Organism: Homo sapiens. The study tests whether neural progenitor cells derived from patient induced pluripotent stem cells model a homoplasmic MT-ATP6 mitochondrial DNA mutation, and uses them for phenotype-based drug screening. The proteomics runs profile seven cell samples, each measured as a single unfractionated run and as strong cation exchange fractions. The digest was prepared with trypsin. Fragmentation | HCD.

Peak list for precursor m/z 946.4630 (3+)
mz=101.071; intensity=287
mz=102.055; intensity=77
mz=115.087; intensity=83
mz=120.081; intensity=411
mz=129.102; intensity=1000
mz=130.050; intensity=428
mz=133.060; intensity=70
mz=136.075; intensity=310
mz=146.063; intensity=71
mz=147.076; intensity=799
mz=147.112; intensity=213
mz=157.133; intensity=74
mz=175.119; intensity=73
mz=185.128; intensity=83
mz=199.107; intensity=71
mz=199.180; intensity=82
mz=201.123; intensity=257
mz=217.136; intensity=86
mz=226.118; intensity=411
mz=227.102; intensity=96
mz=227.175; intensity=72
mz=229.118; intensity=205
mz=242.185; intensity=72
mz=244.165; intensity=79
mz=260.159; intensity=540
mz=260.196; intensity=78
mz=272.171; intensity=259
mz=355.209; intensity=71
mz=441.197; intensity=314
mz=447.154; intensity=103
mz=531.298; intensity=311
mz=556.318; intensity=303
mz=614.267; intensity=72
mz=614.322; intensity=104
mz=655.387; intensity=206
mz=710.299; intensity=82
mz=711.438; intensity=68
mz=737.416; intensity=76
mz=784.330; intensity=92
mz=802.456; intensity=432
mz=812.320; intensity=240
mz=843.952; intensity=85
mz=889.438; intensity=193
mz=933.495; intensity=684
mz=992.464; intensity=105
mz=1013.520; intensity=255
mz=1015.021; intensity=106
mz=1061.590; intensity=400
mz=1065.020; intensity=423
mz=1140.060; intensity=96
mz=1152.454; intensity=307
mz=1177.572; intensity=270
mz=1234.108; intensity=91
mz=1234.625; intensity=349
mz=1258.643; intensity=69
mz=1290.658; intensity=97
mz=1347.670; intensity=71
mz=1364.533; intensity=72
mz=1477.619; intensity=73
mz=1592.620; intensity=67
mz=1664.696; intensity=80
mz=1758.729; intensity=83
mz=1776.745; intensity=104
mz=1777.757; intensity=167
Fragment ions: 101.071 imm. Q | 120.081 imm. F | 175.119 y1 | 272.171 y2 | 441.197 int(PDLD) | 531.298 y9++ | 556.318 y5 | 655.387 y6 | 737.416 y13++ | 802.456 y7 | 933.495 y8 | 1013.520 y18++ | 1061.590 y9
Peptide: (carb)-MNGTLDHPDQPDLDAIKMFVGQVPR
How sure: good
Molecular formula: C122H193N35O39S2 | Matched intensity: 31% | Backbone bonds with an ion: 9 of 24 | From protein: CUGBP Elav-like family member 1 (CELF1, Q92879) | Protein's organism: Homo sapiens | Order not shown by the fragments: M1-H7, P8-D12, L13-I16, G21-V23